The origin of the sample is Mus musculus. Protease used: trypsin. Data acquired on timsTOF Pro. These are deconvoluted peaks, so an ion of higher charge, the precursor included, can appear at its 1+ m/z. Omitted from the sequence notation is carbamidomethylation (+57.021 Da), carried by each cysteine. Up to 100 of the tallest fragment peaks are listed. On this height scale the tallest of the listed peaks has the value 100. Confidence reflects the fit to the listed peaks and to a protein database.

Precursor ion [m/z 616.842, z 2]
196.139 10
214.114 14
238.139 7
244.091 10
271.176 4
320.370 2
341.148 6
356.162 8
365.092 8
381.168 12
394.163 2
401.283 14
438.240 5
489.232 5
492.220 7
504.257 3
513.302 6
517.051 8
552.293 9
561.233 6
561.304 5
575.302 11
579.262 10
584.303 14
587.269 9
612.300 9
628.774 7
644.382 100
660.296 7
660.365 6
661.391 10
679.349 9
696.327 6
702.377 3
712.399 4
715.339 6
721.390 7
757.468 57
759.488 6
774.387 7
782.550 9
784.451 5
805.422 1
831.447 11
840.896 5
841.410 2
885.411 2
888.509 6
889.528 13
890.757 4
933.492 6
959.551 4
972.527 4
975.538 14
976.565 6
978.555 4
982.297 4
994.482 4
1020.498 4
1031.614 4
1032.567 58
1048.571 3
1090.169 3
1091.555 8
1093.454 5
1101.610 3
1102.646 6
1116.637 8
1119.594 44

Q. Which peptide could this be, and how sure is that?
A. {"ISGSMLGWLIR": "almost certain"}

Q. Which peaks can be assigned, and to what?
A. y5 644.382, y9 1032.567, y6 757.468, y10 1119.594, y3 401.283, y8 975.538, y7 888.509, y2-NH3 271.176

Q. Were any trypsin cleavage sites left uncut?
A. There are none.